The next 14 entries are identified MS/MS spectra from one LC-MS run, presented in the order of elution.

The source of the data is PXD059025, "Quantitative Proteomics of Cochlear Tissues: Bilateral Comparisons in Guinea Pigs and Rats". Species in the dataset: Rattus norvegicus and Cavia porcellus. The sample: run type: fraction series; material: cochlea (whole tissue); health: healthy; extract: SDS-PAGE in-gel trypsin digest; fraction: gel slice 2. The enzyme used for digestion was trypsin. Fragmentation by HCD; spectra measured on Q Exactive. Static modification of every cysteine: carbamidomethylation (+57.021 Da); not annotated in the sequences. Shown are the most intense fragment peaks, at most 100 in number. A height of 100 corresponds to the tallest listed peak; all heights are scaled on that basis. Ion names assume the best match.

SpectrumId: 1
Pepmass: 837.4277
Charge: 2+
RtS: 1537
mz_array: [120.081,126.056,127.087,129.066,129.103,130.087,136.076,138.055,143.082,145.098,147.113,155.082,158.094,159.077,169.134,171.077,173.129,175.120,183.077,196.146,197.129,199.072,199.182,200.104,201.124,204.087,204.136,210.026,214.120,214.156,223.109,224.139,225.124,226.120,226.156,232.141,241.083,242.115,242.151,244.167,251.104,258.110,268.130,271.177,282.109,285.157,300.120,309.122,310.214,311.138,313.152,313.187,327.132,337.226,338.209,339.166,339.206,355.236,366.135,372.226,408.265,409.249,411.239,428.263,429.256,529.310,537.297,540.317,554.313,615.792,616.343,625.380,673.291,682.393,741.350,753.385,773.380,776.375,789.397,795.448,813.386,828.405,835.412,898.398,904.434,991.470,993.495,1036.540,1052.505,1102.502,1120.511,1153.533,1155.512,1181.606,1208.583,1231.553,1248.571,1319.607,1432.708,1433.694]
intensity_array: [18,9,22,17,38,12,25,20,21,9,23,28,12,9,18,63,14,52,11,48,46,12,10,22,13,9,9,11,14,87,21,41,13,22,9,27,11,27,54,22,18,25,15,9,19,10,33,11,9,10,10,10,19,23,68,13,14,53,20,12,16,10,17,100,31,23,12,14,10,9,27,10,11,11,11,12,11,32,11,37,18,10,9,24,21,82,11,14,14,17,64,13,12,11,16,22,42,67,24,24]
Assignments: 175.12 = y1, 232.14 = y2, 428.26 = y4, 529.31 = y5, 616.34 = y6, 776.38 = y7, 904.43 = y8, 991.47 = y9, 1120.51 = y10, 1248.57 = y11, 1319.61 = y12, 242.15 = b2, 355.24 = b3, 158.09 = y1-NH3, 411.24 = y4-NH3, 1102.50 = y10-H2O, 1231.55 = y11-NH3, 224.14 = b2-H2O, 225.12 = b2-NH3, 337.23 = b3-H2O, 338.21 = b3-NH3, 408.27 = b4-H2O, 409.25 = b4-NH3, 753.39 = b7-NH3, 214.16 = a2, 169.13 = int. PV-CO, 197.13 = int. PV, 200.10 = int. AQ, 258.11 = int. QE, 313.19 = int. LAQ
First choice: QLLAQESQCSTPVGR, firm
Precursor mass error: +12.3 ppm
Intensity explained: 48%
Observed mass: 1672.841 Da
Residues whose order the peaks leave open: Q1-L2, P12-V13

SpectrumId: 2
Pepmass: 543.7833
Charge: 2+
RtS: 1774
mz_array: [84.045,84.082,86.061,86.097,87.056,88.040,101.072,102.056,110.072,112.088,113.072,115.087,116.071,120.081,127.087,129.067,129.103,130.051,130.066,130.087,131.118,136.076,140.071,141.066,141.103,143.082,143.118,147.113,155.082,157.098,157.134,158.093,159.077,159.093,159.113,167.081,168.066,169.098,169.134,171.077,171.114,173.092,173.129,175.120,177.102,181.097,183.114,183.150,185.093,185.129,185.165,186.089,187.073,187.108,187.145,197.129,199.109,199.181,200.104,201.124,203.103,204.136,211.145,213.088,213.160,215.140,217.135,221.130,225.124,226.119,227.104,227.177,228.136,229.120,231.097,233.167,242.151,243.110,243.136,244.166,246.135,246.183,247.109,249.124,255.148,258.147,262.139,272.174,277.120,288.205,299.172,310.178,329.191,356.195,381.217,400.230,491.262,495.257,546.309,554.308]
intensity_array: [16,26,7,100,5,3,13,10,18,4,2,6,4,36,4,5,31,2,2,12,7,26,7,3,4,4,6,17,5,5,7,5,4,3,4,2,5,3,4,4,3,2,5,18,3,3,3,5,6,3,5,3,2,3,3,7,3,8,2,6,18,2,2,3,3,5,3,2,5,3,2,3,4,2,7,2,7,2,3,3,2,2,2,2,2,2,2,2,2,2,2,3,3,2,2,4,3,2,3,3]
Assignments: 147.11 = y1, 310.18 = y2, 381.22 = y3, 495.26 = y4, 231.10 = b2, 129.10 = y1-H2O, 130.09 = y1-NH3, 213.09 = b2-H2O, 203.10 = a2, 299.17 = int. LNA, 84.05 = Imm-E-H2O, 84.08 = Imm-K-NH3, 86.10 = Imm-L/I, 87.06 = Imm-N, 102.06 = Imm-E, 120.08 = Imm-F, 136.08 = Imm-Y
First choice: TEFTLNAYK, firm
Precursor mass error: +11.7 ppm
Intensity explained: 48%
Observed mass: 1085.552 Da
Residues whose order the peaks leave open: T1-E2, F3-L5

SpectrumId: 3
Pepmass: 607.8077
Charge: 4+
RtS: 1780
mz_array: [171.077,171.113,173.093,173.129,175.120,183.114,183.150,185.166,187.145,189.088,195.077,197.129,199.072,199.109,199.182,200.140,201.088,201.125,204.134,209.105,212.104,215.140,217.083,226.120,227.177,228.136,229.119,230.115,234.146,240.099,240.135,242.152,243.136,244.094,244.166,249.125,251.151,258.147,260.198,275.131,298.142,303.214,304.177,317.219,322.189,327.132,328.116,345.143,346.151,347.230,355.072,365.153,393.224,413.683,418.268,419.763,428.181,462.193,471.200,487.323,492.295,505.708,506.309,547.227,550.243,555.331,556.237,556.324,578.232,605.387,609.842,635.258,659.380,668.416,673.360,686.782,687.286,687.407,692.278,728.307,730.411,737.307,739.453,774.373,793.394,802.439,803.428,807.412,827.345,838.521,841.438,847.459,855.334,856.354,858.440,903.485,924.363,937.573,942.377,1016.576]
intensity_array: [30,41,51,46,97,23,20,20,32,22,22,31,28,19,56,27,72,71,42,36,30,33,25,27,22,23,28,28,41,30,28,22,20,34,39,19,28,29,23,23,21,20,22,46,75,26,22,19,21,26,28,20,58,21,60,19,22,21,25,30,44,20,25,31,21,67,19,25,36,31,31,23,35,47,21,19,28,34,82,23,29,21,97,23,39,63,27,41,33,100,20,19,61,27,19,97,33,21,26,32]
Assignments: 234.15 = y2, 347.23 = y3, 418.27 = y4, 555.33 = y5, 668.42 = y6, 739.45 = y7, 838.52 = y8, 419.76 = y8 2+, 201.13 = y4-NH3 2+, 240.10 = b2-NH3, 578.23 = b5-NH3, 635.26 = b6-NH3, 692.28 = b7-NH3, 346.15 = b7-H2O 2+, 855.33 = b8-NH3, 428.18 = b8-NH3 2+, 942.38 = b9-NH3, 471.20 = b9-H2O 2+, 686.78 = b13-H2O 2+, 737.31 = b14-H2O 2+, 322.19 = int. ALH, 327.13 = int. TQD-H2O, 345.14 = int. TQD, 393.22 = int. ALHA, 687.29 = b13-H2O 2+ iso1
First choice: QQNSHGGYSSTQDTVVALHALSK, good
Precursor mass error: +9.8 ppm
Intensity explained: 32%
Observed mass: 2427.202 Da
Residues whose order the peaks leave open: Q1-V15, S22-K23

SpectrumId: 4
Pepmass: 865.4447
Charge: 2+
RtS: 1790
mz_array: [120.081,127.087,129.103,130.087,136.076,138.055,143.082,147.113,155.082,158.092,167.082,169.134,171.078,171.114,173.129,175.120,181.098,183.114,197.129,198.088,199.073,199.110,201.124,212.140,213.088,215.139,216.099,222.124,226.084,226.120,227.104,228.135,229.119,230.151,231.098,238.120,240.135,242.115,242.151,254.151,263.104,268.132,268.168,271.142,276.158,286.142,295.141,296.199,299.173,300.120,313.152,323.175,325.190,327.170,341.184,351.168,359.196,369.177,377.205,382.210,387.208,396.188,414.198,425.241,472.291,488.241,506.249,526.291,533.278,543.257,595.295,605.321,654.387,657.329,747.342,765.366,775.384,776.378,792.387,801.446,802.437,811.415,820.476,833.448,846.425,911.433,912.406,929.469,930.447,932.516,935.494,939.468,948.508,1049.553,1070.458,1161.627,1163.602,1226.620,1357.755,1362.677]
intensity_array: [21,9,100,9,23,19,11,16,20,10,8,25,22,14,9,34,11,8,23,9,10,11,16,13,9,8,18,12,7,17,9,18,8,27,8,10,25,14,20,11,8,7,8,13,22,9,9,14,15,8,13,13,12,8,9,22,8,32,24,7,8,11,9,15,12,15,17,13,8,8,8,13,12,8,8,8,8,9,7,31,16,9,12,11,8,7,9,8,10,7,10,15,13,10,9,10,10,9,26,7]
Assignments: 276.16 = y2, 377.21 = y3, 506.25 = y4, 605.32 = y5, 801.45 = y7, 948.51 = y8, 1049.55 = y9, 1163.60 = y10, 240.14 = b2, 369.18 = b3, 359.20 = y3-H2O, 488.24 = y4-H2O, 222.12 = b2-H2O, 351.17 = b3-H2O, 911.43 = b8-H2O, 912.41 = b8-NH3, 212.14 = a2, 341.18 = a3, 295.14 = int. PTN-H2O, 296.20 = int. PVV, 313.15 = int. PTN, 414.20 = int. PTNT, 425.24 = int. PVVE, 526.29 = int. PVVET, 654.39 = int. PVVETK, 120.08 = Imm-F
First choice: (pyro)-QKEPTNTFPVVETKE, firm
Precursor mass error: +10.3 ppm
Intensity explained: 29%
Observed mass: 1728.875 Da
Residues whose order the peaks leave open: Q1-K2, P4-T5, P9-V10, K14-E15

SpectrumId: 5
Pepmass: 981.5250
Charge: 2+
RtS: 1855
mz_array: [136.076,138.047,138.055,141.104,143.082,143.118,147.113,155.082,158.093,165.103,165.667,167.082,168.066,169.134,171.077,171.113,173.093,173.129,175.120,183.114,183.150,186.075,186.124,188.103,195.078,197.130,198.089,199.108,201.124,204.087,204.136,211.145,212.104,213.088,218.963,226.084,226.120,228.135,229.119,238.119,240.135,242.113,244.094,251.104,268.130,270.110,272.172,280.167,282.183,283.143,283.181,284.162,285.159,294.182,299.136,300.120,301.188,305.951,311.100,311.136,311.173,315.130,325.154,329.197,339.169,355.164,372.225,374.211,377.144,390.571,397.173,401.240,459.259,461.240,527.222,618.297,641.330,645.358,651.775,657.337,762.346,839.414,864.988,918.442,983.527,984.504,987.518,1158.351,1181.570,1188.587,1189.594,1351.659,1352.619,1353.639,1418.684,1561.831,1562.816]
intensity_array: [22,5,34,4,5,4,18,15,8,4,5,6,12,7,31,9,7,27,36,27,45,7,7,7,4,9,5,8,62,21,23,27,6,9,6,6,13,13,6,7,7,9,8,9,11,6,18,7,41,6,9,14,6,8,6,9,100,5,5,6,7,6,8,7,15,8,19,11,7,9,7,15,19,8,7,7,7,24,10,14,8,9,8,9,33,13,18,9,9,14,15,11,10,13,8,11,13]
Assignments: 147.11 = y1, 204.14 = y2, 301.19 = y3, 372.23 = y4, 459.26 = y5, 645.36 = y7, 987.52 = y11, 1188.59 = y13, 1351.66 = y14, 201.12 = b2, 401.24 = b4, 186.12 = y2-H2O, 284.16 = y3-NH3, 183.11 = b2-H2O, 282.18 = b3-H2O, 173.13 = a2, 226.08 = int. GEG-H2O, 226.12 = int. APG, 244.09 = int. GEG, 374.21 = int. PIY, 461.24 = int. PIYS, 136.08 = Imm-Y, 1189.59 = y13 iso1
First choice: VTVTPIYSNGEGVSVSAPGK, firm
Precursor mass error: +12.7 ppm
Intensity explained: 40%
Observed mass: 1961.035 Da
Residues whose order the peaks leave open: V1-T2, V3-T4, P5-I6, S8-N9, G10-V13, S14-V15

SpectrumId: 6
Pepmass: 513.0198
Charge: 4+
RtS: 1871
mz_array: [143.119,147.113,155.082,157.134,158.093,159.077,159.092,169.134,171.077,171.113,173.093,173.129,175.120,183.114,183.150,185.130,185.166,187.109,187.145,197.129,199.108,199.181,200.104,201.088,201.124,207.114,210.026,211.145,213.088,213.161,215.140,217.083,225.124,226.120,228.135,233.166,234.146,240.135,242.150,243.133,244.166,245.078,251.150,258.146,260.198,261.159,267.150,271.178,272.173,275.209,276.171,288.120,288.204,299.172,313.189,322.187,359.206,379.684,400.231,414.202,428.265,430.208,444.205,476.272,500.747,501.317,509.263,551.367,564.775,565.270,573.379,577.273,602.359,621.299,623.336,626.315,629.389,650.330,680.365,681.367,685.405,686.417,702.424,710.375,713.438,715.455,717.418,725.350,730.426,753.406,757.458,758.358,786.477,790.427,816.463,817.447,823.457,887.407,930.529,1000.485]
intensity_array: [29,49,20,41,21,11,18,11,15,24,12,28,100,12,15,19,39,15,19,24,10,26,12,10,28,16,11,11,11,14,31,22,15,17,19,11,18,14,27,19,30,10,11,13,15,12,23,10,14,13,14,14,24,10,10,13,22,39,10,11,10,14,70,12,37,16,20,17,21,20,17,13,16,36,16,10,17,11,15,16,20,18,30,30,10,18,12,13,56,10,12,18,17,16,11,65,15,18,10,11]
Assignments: 147.11 = y1, 275.21 = y2, 680.37 = y5, 621.30 = b5, 758.36 = b6, 379.68 = b6 2+, 887.41 = b7, 444.21 = b7 2+, 1000.49 = b8, 500.75 = b8 2+, 564.78 = b9 2+
First choice: RFSTEHELQQLEEFKK, firm
Precursor mass error: +8.5 ppm
Intensity explained: 16%
Observed mass: 2048.050 Da
Residues whose order the peaks leave open: R1-E5, Q10-L11, E12-F14

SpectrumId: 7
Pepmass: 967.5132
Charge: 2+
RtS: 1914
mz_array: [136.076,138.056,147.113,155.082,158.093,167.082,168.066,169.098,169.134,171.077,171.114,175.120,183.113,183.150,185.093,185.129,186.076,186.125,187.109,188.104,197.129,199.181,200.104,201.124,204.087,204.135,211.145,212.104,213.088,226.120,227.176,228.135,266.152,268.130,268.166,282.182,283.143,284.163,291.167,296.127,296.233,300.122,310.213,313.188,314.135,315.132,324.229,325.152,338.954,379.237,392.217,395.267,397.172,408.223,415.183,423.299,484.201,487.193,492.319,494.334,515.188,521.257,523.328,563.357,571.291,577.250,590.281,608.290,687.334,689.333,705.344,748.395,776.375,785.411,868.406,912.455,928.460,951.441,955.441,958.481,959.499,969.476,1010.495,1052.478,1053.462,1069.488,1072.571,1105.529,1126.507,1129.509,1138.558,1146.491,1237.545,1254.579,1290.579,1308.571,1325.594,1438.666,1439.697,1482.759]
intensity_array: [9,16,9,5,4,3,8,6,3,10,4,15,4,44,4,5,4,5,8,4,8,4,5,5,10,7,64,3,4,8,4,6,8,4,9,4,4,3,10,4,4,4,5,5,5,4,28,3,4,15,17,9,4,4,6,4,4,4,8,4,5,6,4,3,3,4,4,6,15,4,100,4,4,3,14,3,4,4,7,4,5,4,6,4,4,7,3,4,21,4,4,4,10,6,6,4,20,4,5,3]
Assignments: 147.11 = y1, 204.14 = y2, 291.17 = y3, 392.22 = y4, 521.26 = y5, 608.29 = y6, 705.34 = y7, 868.41 = y8, 955.44 = y9, 1069.49 = y10, 1126.51 = y11, 1254.58 = y12, 1325.59 = y13, 1438.67 = y14, 776.38 = y15 2+, 187.11 = b2, 186.13 = y2-H2O, 590.28 = y6-H2O, 687.33 = y7-H2O, 1237.55 = y12-NH3, 1308.57 = y13-NH3, 169.10 = b2-H2O, 268.17 = b3-H2O, 958.48 = precursor-H2O 2+, 266.15 = int. SVP-H2O, 284.16 = int. SVP, 296.13 = int. PSE-H2O, 310.21 = int. VPL, 313.19 = int. IAQ, 314.14 = int. PSE, 324.23 = int. PLI, 395.27 = int. PLIA, 415.18 = int. PSET, 423.30 = int. VPLI, 523.33 = int. PLIAQ, 136.08 = Imm-Y
First choice: VSVPLIAQGNSYPSETSGK, firm
Precursor mass error: +16.8 ppm
Intensity explained: 48%
Observed mass: 1933.012 Da
Residues whose order the peaks leave open: V1-S2, V3-P4

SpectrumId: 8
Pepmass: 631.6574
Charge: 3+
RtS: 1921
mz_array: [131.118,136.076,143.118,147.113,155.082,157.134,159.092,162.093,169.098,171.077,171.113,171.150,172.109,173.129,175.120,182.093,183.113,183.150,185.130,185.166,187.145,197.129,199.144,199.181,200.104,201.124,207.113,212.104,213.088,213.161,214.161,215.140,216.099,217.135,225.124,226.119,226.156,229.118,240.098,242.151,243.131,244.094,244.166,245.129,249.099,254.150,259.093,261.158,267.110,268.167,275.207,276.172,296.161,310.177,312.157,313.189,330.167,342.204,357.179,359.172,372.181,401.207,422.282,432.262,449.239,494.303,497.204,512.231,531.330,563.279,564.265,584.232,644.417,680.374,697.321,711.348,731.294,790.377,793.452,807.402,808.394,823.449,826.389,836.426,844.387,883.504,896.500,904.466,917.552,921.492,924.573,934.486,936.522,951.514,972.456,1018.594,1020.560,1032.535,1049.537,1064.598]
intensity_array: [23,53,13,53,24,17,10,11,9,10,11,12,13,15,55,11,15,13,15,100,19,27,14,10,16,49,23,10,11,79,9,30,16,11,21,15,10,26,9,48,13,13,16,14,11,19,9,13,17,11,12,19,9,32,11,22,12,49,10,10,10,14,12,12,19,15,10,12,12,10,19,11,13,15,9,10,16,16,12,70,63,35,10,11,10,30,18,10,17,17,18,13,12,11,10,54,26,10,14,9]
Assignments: 147.11 = y1, 275.21 = y2, 422.28 = y3, 680.37 = y5, 793.45 = y6, 921.49 = y7, 731.29 = b6, 844.39 = b7, 972.46 = b8, 904.47 = y7-NH3, 1032.54 = y8-NH3, 826.39 = b7-H2O, 207.11 = a2
First choice: FSTEHELQQLEEFKK, good
Precursor mass error: +9.9 ppm
Intensity explained: 11%
Observed mass: 1891.950 Da
Residues whose order the peaks leave open: F1-E6
Probable second peptide in the scan: IVEIPFNSTNK [z=2] - 213.16 = b2, 261.16 = y2, 342.20 = b3, 449.24 = y4, 563.28 = y5, 807.40 = y7, 1049.54 = y9

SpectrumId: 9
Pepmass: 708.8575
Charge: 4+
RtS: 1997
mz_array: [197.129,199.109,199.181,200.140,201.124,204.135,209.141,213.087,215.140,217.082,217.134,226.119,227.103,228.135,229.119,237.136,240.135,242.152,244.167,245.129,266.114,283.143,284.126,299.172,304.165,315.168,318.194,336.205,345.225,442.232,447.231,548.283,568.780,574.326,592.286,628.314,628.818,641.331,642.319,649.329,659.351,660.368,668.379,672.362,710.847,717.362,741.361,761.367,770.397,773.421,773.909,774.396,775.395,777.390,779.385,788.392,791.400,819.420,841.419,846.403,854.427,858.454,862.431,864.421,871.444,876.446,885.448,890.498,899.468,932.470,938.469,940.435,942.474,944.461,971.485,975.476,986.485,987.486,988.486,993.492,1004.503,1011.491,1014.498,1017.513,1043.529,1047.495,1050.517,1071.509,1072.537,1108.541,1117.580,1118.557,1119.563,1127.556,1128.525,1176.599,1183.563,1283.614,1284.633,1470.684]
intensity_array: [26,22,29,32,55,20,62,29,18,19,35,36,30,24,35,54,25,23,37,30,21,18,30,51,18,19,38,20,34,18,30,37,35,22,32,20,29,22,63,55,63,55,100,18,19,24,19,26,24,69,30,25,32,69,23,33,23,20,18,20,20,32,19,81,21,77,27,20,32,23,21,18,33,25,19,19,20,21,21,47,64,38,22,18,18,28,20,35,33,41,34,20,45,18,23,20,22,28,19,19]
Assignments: 447.23 = y5, 548.28 = y6, 649.33 = y7, 777.39 = y9, 864.42 = y10, 1011.49 = y11, 1108.54 = y12, 775.40 = y17 2+, 237.14 = b2, 336.21 = b3, 885.45 = b8, 568.78 = b10 2+, 1283.61 = b11, 642.32 = b11 2+, 741.36 = b13 2+, 819.42 = b15 2+, 846.40 = y10-H2O, 993.49 = y11-H2O, 318.19 = b3-H2O, 1004.50 = b9-H2O, 1118.56 = b10-H2O, 761.37 = b14-NH3 2+, 209.14 = a2, 442.23 = int. PTGVS
First choice: HVVFTAETHNFPTGVSPFSGATTGTGGR, firm
Precursor mass error: +13.5 ppm
Intensity explained: 30%
Observed mass: 2831.401 Da
Residues whose order the peaks leave open: H1-V2, F4-T8, H9-N10, P12-T13, G14-V15, G20-A21, G24-R28
Probable second peptide in the scan: IANLQTDLSDGLR [z=2] - 299.17 = b3, 345.23 = y3, 660.37 = y6, 876.45 = y8

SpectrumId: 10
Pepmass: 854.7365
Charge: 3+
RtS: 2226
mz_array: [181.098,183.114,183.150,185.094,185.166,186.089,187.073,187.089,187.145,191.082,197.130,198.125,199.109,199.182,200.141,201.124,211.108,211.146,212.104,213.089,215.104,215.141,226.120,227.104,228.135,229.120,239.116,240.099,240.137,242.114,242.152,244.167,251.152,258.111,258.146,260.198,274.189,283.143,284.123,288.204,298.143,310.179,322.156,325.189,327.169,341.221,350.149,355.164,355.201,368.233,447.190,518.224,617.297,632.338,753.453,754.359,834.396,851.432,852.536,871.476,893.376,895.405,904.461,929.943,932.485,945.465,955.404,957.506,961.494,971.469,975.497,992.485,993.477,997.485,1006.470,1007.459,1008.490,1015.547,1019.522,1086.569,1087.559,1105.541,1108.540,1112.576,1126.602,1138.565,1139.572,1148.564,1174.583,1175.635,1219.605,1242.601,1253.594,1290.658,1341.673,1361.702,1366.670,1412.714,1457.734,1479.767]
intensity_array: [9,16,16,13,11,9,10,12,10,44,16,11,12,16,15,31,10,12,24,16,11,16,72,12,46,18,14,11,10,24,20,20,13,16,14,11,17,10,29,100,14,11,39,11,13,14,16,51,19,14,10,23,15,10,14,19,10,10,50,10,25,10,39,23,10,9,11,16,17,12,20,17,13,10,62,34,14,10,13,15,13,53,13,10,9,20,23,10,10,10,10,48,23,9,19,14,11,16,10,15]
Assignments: 288.20 = y2, 893.38 = y7, 447.19 = y7 2+, 1006.47 = y8, 1105.54 = y9, 1242.60 = y10, 1341.67 = y11, 1412.71 = y12, 929.94 = y16 2+, 350.15 = b2, 1007.46 = b17-NH3 2+, 322.16 = a2, 355.16 = int. PQE, 518.22 = int. PGEYA, 617.30 = int. PGEYAV
First choice: YWPQEPGEYAVHVLCNSEDIR, good
Precursor mass error: +9.0 ppm
Intensity explained: 28%
Observed mass: 2561.188 Da
Residues whose order the peaks leave open: Y1-W2, P3-E5, P6-Y9, C15-D19, I20-R21

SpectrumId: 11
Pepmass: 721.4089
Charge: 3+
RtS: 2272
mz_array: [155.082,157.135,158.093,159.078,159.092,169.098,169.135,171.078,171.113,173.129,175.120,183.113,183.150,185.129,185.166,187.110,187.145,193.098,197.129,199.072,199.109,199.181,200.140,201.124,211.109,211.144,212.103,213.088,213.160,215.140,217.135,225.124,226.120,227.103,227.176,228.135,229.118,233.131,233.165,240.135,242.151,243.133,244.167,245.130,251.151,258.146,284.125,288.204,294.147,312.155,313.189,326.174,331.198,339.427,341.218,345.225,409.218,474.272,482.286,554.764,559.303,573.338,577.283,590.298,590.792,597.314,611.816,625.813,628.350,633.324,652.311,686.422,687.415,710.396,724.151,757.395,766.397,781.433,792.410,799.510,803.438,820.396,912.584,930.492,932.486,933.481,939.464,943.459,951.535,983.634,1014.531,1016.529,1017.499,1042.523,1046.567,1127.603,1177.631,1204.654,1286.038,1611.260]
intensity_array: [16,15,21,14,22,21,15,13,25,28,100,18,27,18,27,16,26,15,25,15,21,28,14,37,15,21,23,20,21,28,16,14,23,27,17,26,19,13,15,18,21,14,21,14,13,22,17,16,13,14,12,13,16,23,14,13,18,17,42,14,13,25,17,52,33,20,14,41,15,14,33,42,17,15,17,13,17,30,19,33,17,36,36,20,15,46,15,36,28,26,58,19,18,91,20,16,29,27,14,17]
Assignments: 175.12 = y1, 474.27 = y4, 573.34 = y5, 686.42 = y6, 799.51 = y7, 912.58 = y8, 983.63 = y9, 159.08 = b2, 628.35 = b6, 757.40 = b7, 943.46 = b9, 1042.52 = b10, 590.30 = b11 2+, 625.81 = b12 2+, 158.09 = y1-NH3, 1014.53 = a10
First choice: ASEALREEGVHALILVGLER, firm
Precursor mass error: +8.9 ppm
Intensity explained: 27%
Observed mass: 2161.205 Da
Residues whose order the peaks leave open: A1-S2, E3-R6, E8-G9, G17-E19

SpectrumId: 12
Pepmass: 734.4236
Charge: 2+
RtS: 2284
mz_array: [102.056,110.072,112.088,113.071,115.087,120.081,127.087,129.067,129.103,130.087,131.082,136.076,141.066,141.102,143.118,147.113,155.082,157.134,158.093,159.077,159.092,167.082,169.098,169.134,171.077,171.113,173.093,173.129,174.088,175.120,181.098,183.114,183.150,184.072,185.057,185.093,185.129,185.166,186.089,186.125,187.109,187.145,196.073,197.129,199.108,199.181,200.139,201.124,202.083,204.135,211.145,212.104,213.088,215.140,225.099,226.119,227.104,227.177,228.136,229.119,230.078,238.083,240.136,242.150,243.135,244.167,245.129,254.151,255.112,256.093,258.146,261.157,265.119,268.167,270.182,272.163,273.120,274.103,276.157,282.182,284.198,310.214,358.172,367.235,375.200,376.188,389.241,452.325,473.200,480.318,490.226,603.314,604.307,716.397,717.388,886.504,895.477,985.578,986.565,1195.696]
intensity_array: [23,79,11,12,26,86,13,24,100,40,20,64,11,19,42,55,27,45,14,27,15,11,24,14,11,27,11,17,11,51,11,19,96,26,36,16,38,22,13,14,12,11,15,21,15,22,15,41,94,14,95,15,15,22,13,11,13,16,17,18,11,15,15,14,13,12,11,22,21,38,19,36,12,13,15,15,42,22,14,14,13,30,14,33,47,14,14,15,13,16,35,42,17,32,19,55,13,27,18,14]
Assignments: 147.11 = y1, 204.14 = y2, 261.16 = y3, 375.20 = y4, 490.23 = y5, 603.31 = y6, 716.40 = y7, 886.50 = y9, 985.58 = y10, 202.08 = b2, 273.12 = b3, 129.10 = y1-H2O, 130.09 = y1-NH3, 186.13 = y2-H2O, 187.11 = y2-NH3, 358.17 = y4-NH3, 473.20 = y5-NH3, 184.07 = b2-H2O, 185.06 = b2-NH3, 255.11 = b3-H2O, 256.09 = b3-NH3, 174.09 = a2, 245.13 = a3, 270.18 = int. LVG, 282.18 = int. APL, 284.20 = int. GII, 310.21 = int. PLV, 367.24 = int. PLVG, 480.32 = int. PLVGI
First choice: NSAPLVGIILDNGGK, firm
Precursor mass error: +15.9 ppm
Intensity explained: 36%
Observed mass: 1466.833 Da
Residues whose order the peaks leave open: N1-S2, P4-L5, G7-I8

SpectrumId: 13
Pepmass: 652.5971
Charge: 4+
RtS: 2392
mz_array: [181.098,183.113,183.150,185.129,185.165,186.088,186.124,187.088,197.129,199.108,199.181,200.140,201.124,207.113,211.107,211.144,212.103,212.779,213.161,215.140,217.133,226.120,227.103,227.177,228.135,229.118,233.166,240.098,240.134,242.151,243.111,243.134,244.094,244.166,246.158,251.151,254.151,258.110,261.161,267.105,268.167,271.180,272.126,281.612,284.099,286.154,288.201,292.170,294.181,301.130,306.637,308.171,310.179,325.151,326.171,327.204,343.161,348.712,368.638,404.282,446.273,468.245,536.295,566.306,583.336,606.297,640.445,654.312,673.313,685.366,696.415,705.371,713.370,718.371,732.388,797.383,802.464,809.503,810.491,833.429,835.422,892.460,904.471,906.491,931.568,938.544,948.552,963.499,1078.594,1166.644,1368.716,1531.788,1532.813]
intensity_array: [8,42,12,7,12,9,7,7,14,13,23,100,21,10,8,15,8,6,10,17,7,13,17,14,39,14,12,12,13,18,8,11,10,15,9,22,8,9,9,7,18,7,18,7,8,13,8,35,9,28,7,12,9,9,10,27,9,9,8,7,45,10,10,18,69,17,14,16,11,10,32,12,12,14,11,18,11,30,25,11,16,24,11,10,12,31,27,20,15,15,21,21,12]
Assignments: 446.27 = y4, 583.34 = y5, 292.17 = y5 2+, 696.42 = y6, 348.71 = y6 2+, 809.50 = y7, 938.54 = y8, 1166.64 = y10, 1368.72 = y12, 1531.79 = y13, 228.14 = b2, 327.20 = b3, 186.12 = y3-H2O 2+, 566.31 = y5-NH3, 211.11 = b2-NH3, 310.18 = b3-NH3, 200.14 = a2, 242.15 = int. GAL, 243.11 = int. NAG, 308.17 = int. IHG
First choice: NLVWNAGALHYSDEVEIIHGLTR, good
Precursor mass error: +13.5 ppm
Intensity explained: 37%
Observed mass: 2606.359 Da
Residues whose order the peaks leave open: N1-L2, W4-H10, S12-D13, E14-V15, G20-R23

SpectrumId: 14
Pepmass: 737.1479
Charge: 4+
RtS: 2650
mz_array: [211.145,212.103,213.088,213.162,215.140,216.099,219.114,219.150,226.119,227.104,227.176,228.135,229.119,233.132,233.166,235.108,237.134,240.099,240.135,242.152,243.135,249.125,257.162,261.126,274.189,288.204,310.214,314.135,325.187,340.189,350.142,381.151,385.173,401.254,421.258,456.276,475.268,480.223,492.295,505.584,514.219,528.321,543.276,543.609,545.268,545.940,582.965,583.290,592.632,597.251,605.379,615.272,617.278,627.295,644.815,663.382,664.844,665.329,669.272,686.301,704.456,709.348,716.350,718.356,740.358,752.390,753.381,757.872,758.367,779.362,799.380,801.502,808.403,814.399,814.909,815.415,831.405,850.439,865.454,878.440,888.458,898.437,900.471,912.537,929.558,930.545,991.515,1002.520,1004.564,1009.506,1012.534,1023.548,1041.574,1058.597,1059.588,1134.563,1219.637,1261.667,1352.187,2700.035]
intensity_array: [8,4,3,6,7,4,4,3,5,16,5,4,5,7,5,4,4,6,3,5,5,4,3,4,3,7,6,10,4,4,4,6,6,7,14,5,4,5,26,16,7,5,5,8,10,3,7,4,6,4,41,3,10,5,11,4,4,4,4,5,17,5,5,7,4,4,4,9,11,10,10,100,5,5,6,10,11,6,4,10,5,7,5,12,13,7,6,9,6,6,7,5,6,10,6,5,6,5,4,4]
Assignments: 274.19 = y2, 421.26 = y3, 492.30 = y4, 605.38 = y5, 801.50 = y7, 401.25 = y7 2+, 929.56 = y8, 1058.60 = y9, 211.15 = b2, 340.19 = b3, 627.30 = b6, 799.38 = b8, 543.28 = b16 3+, 257.16 = y2-NH3, 475.27 = y4-NH3, 912.54 = y8-NH3, 1041.57 = y9-NH3, 310.21 = int. PVL, 314.14 = int. PES, 325.19 = int. QPV, 381.15 = int. GHAD, 385.17 = int. PESA, 514.22 = int. PESAE, 528.32 = int. PVLAF, 543.61 = b16 3+ iso1
First choice: IPESAETALVHVGHADFLEQPVLAFVR, firm
Precursor mass error: +6.0 ppm
Intensity explained: 42%
Observed mass: 2944.562 Da
Residues whose order the peaks leave open: I1-P2, S4-E6, T7-A8, L9-D16, F17-L18, P21-V22, V26-R27